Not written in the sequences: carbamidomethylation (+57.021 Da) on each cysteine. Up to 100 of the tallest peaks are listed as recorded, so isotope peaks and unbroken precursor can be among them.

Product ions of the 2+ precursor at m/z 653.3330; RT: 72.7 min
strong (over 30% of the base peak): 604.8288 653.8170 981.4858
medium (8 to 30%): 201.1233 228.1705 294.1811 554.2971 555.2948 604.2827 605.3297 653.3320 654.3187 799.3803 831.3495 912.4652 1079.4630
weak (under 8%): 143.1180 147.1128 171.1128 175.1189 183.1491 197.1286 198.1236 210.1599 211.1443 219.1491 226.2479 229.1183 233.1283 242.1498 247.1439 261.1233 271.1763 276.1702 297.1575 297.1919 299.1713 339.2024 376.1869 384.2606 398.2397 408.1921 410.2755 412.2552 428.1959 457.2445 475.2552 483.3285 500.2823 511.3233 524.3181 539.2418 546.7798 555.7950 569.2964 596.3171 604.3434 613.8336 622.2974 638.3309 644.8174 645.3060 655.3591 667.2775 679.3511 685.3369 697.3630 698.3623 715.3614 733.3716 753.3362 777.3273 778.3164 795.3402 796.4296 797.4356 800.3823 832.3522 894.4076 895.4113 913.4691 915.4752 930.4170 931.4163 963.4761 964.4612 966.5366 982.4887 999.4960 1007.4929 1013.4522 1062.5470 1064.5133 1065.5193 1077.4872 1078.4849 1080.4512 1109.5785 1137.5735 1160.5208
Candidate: LGAGLVQS(+79.97)PLDR
Estimated confidence: 0.99
Mods: phosphorylation on S8; Monoisotopic mass: 1304.6490 Da; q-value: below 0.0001; Measured neutral mass: 1304.651 Da; Residues the ladder does not order: L1-G2, P9-D11
Fragment annotation: 175.1189 [y1], 500.2823 [y4], 667.2775 [y5], 795.3402 [y6], 894.4076 [y7], 1007.4929 [y8], 1064.5133 [y9], 171.1128 [b2], 242.1498 [b3], 299.1713 [b4], 412.2552 [b5], 511.3233 [b6], 697.3630 [y6-H3PO4], 777.3273 [y6-H2O], 778.3164 [y6-NH3], 796.4296 [y7-H3PO4], 966.5366 [y9-H3PO4], 999.4960 [b10-NH3], 143.1180 [a2], 271.1763 [a4], 384.2606 [a5], 483.3285 [a6], 604.3434 [precursor-H3PO4(2+)], 644.8174 [precursor-NH3(2+)], 653.3320 [precursor(2+)], 698.3623 [y6-H3PO4+i], 797.4356 [y7-H3PO4+i], 895.4113 [y7+i], 1065.5193 [y9+i]

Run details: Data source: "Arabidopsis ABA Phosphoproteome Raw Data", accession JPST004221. Source organism: Arabidopsis thaliana. Sample conditions: strain: Col-0; genotype: wild type; material: root; treatment: abscisic acid (ABA); dose: 50 µM; time: 0 min; extract: phosphopeptide enrichment (HAMMOC). Digestion of the proteins employed trypsin. The measurements used Q Exactive as the mass spectrometer and HCD for fragmentation.